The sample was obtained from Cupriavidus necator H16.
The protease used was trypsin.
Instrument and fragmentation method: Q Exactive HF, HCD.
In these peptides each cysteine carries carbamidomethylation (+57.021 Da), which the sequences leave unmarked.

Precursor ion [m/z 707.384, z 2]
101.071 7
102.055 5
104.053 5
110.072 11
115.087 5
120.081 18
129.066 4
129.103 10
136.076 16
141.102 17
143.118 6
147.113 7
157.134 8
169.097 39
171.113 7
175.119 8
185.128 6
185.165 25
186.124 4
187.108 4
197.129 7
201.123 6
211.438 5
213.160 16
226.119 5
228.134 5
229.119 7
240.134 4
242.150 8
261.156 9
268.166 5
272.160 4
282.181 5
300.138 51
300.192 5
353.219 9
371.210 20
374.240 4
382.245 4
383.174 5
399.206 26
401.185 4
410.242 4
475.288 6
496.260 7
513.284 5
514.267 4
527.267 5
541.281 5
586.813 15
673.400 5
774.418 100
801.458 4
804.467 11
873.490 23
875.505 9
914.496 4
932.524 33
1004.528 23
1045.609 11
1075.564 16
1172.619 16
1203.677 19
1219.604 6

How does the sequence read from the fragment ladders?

A neutral mass of 1412.753 Da follows from the precursor at m/z 707.384 with charge 2+.

y ions, from the C-terminus, starting at water plus a proton (19.018):
y1 147.113: +128.095 = K
y2 261.156: +114.043 = N
y3 374.240: +113.084 = L/I
y4 475.288: +101.048 = T
y 774.418: +299.130 = an unassigned stretch
y 873.490: +99.072 = V
y 1004.528: +131.038 = M
y 1075.564: +71.036 = A
y 1172.619: +97.055 = P
MH+ - last y ion: 241.14 = a gap (could be L/I + Q, in either order)

Series: b; read from: N-terminus; start: a proton (1.007):
b 129.066: +128.059 = a gap (could be Q, or A + G, in either order)
b 242.150: +113.084 = L/I
b 410.242: +168.092 = a gap (could be A + P, in either order)
b 541.281: +131.039 = M

The steps fix {128.059}LPAMV{299.130}TLNK, where a mass stands for residues that they leave open. Any L could be I.

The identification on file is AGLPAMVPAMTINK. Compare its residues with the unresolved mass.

128.059: AG, 128.059 by calculation
299.130: PAM, 299.130 by calculation
Its calculated mass is 1412.752 Da, and the precursor gives 1412.753.

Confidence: 99%
Labelled peaks:
| m/z | ion |
|---|---|
| 101.071 | a2+ |
| 104.053 | immonium M |
| 129.066 | b2+ |
| 129.103 | y1-H2O+ |
| 147.113 | y1+ |
| 242.150 | b3+ |
| 261.156 | y2+ |
| 268.166 | int. GLP |
| 282.181 | int. LPA |
| 300.138 | int. PAM |
| 374.240 | y3+ |
| 382.245 | a5+ |
| 399.206 | int. PAMV |
| 401.185 | int. PAMT |
| 410.242 | b5+ |
| 475.288 | y4+ |
| 496.260 | int. PAMVP |
| 513.284 | a6+ |
| 514.267 | int. PAMTI |
| 541.281 | b6+ |
| 586.813 | y11++ |
| 774.418 | y7+ |
| 873.490 | y8+ |
| 1004.528 | y9+ |
| 1075.564 | y10+ |
| 1172.619 | y11+ |